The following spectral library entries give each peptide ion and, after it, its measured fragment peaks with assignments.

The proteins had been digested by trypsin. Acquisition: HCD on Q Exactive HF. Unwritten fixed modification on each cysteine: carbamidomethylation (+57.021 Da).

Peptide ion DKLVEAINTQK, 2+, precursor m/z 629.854
129.1023(100) "y1-H2O+"
130.0863(32) "y1-NH3+"
136.0757(30)
147.1128(29) "y1+"
155.1179(25)
157.0957(9)
158.0921(8)
159.0763(10)
162.0865(10)
175.1216(38)
183.0766(7)
183.1127(8)
184.1075(6)
185.0921(32)
185.1647(9)
190.0816(15)
200.1031(23)
201.1239(13)
203.1027(14)
203.1225(23)
209.0919(15)
213.1598(7)
226.1189(41) "b2-H2O+"
229.1180(8)
244.1298(31) "b2+"
248.1622(6)
254.1499(6)
258.1465(7) "y2-NH3+"
260.1063(8)
270.1813(10)
272.1716(13)
288.2032(18)
300.1559(6) "int(VEA)"
314.1345(26)
332.1479(14)
338.1829(43)
339.2035(22) "b3-H2O+"
357.2142(24) "b3+"
376.2198(10) "y3+"
416.2988(9)
456.2881(8)
482.2639(6)
490.2654(17) "y4+"
602.3207(13)
603.3453(9) "y5+"
612.3776(8)
640.3322(19)
664.3051(49)
674.3847(15) "y6+"
721.3549(9)
722.3576(20)
739.3994(9)
803.4274(35) "y7+"
827.3687(34)
880.4282(6)
881.4274(8)
896.4606(22)
899.4298(13)
902.4945(40) "y8+"
926.4380(17)
1010.4656(8)
1015.5795(24) "y9+"
1055.4778(15)
1059.5323(7)
Confidence in the match: near certain, 99%